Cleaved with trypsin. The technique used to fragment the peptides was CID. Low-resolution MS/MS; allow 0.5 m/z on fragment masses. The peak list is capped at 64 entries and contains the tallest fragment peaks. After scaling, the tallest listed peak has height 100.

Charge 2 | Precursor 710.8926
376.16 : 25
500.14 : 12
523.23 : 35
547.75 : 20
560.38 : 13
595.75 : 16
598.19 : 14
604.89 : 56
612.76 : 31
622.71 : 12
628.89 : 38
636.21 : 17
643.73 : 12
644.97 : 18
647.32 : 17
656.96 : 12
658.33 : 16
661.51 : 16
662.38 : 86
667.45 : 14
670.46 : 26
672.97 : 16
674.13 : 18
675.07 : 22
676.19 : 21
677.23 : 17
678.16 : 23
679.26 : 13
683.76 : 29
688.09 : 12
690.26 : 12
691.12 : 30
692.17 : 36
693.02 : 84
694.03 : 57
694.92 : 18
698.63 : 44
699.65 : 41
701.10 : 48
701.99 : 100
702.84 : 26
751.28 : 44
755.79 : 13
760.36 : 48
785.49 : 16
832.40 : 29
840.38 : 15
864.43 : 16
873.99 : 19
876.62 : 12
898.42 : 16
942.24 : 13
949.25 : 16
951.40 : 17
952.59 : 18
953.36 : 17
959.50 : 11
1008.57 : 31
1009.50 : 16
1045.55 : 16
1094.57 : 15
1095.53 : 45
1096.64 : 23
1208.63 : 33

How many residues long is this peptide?
13 amino acid residues.

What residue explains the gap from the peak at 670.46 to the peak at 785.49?
A difference of 115.03 is observed; it matches aspartate (D), residue mass 115.03.

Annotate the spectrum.
376.16 (y3) | 523.23 (y4) | 636.21 (y5) | 751.28 (y6) | 864.43 (y7) | 951.40 (y8) | 1008.57 (y9) | 1095.53 (y10) | 1208.63 (y11) | 604.89 (y11++) | 661.51 (y12++) | 670.46 (b7) | 785.49 (b8) | 898.42 (b9) | 1045.55 (b10) | 701.99 (parent-H2O++) | 1009.50 (y9 isotope) | 1096.64 (y10 isotope)

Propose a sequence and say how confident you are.
#1 VLISGSLDLFSNR (prob. 0.99)

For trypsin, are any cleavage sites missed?
Zero.